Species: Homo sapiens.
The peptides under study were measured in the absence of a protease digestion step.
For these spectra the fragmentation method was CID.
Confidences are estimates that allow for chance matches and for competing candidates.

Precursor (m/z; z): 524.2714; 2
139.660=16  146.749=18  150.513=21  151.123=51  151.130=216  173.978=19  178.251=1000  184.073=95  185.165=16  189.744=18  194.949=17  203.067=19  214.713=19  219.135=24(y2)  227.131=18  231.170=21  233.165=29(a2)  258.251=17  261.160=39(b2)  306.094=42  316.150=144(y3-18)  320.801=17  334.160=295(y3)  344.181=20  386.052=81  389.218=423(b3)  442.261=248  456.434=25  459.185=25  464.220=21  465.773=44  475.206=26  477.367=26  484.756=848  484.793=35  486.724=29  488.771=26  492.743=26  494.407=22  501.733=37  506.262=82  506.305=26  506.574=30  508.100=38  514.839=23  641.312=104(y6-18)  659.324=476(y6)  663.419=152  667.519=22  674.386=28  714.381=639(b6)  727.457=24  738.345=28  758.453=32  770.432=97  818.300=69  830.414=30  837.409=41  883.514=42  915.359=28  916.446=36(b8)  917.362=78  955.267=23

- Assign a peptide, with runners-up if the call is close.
    FLQPDLDSL, 0.99

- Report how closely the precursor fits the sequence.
  The calculated value is m/z 524.2715, and the resulting error is -0.2 ppm.

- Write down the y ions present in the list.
  y2, y3 and y6.

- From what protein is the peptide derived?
  Myb-binding protein 1A (MYBBP1A, Q9BQG0), residues 414 to 422.

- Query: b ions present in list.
  b2, b3, b6 and b8.